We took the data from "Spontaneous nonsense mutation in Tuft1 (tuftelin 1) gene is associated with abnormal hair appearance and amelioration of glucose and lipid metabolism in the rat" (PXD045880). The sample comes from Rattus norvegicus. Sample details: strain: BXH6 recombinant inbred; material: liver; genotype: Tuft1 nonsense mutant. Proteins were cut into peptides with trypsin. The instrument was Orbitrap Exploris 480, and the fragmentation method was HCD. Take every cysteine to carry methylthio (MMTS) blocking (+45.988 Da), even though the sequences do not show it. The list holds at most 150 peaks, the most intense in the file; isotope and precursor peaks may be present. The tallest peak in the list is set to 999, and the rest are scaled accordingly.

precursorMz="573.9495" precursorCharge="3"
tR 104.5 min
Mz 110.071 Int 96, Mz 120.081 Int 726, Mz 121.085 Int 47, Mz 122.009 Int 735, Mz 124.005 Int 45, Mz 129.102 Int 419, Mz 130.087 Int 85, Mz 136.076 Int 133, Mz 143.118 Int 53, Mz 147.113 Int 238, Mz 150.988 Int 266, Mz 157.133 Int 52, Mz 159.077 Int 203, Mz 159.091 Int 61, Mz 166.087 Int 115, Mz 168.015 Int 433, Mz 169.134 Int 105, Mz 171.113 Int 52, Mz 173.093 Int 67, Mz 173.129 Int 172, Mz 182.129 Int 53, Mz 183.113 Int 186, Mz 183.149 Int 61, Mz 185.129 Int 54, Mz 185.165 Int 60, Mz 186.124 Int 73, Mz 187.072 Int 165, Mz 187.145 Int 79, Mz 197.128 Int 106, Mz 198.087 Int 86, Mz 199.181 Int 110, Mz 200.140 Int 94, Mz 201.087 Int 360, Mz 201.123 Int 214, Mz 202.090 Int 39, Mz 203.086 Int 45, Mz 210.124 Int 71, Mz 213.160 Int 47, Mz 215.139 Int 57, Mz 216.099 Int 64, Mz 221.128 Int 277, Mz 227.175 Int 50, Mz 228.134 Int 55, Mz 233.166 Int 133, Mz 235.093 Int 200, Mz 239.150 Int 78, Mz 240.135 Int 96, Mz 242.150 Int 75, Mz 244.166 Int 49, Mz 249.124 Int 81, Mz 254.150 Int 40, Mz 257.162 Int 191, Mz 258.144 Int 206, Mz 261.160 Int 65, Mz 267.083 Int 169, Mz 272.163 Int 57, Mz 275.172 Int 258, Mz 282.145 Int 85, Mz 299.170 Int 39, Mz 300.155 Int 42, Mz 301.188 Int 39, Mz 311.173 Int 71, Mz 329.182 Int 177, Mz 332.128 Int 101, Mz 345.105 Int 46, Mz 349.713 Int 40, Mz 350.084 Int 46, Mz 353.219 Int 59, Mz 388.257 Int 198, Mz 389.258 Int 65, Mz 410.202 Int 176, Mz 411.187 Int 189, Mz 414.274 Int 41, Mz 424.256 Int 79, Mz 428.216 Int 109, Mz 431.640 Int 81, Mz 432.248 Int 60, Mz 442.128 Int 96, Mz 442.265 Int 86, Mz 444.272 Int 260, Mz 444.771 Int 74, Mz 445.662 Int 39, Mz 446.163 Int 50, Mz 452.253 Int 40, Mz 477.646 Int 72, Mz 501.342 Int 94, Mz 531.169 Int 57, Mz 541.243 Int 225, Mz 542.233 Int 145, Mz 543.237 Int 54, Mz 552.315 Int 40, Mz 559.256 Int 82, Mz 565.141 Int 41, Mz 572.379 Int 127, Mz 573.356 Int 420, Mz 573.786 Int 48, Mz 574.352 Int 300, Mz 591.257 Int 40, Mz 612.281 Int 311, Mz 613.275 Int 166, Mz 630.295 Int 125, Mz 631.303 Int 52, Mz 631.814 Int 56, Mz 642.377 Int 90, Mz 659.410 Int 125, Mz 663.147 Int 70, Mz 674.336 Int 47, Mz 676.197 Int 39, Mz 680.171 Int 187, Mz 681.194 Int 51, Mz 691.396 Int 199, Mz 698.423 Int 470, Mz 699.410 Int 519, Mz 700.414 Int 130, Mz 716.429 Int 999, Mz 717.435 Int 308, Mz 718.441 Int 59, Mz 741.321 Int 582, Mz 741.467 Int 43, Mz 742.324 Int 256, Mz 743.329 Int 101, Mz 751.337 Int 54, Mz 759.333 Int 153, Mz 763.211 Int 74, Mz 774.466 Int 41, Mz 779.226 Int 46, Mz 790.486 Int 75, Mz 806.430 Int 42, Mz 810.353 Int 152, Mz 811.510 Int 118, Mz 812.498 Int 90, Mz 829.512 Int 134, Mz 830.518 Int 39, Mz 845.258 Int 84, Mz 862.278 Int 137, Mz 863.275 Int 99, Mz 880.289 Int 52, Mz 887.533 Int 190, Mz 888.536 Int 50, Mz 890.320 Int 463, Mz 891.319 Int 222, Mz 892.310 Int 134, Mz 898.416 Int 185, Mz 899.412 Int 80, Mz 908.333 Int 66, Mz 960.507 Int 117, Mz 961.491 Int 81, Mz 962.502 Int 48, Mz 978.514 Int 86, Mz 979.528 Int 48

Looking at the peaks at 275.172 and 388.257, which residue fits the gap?
Delta = 113.085; match: leucine or isoleucine (L/I) (residue mass 113.084).

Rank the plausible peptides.
(pyro)-QVAEMAECIGSALIQK
How sure: 0.90
Alternative assignments: none

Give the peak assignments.
y_7 716.429, y_7-NH3 699.410, y_7-H2O 698.423, y_1-H2O 129.102, y_7 13C 717.435, y_2 275.172, y_1 147.113, y_2-NH3 258.144, y_3 388.257, y_2-H2O 257.162, b_4 411.187, a_2 183.113, int(IGSA) 329.182, b_6 613.275, b_5 542.233, y_8 829.512, y_7-NH3 13C 700.414, y_6 659.410, y_8-H2O 811.510, y_9-H2O 960.507, int(AEM) 332.128, y_4 501.342, y_6-NH3 642.377, y_8-NH3 812.498, y_9 978.514, int(GSA-H2O) 198.087, b_3 282.145, y_1-NH3 130.087, y_9-NH3 961.491, y_3 13C 389.258, int(GSA) 216.099, y_7 13C2 718.441, int(SAL) 272.163, b_5 13C 543.237, y_9-NH3 13C 962.502, int(AEC) 350.084, int(VAE) 300.155, y_7-H2O^2+ 349.713, a_3 254.150, y_8 13C 830.518

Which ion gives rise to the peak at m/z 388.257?
At m/z 388.257 the ion is y_3, which denotes the last 3 residues (IQK), charge 1+.

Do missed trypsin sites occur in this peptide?
Missed sites: 0.

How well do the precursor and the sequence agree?
Expected m/z 573.9420; deviation +13.1 ppm.

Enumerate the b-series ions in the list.
b3, b4, b5 and b6.